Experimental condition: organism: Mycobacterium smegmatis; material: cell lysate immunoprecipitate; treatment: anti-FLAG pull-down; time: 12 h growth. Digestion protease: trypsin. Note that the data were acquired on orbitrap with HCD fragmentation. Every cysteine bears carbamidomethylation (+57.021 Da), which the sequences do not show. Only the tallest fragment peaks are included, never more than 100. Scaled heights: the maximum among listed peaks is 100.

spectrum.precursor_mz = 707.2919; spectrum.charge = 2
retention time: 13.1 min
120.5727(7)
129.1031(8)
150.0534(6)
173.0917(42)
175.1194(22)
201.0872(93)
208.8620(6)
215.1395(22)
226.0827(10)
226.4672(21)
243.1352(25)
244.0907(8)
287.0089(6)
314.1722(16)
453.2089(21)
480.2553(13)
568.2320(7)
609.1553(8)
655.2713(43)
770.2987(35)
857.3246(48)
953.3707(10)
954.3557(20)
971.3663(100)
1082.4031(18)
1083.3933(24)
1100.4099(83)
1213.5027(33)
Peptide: AEIENSDSDYDR
Posterior probability: 0.99
Mods: none | Chemical formula: C56H84N16O27 | Monoisotopic mass: 1412.5692 Da | Precursor error: +0.0 ppm | Observed mass: 1412.569 Da
Peak assignments: {"175.1194": "y1", "453.2089": "y3", "568.2320": "y4", "655.2713": "y5", "770.2987": "y6", "857.3246": "y7", "971.3663": "y8", "1100.4099": "y9", "1213.5027": "y10", "201.0872": "b2", "314.1722": "b3", "953.3707": "y8-H2O", "954.3557": "y8-NH3", "1082.4031": "y9-H2O", "1083.3933": "y9-NH3", "173.0917": "a2", "215.1395": "internal EI-CO", "226.0827": "internal EN-H2O", "243.1352": "internal EI", "244.0907": "internal EN"}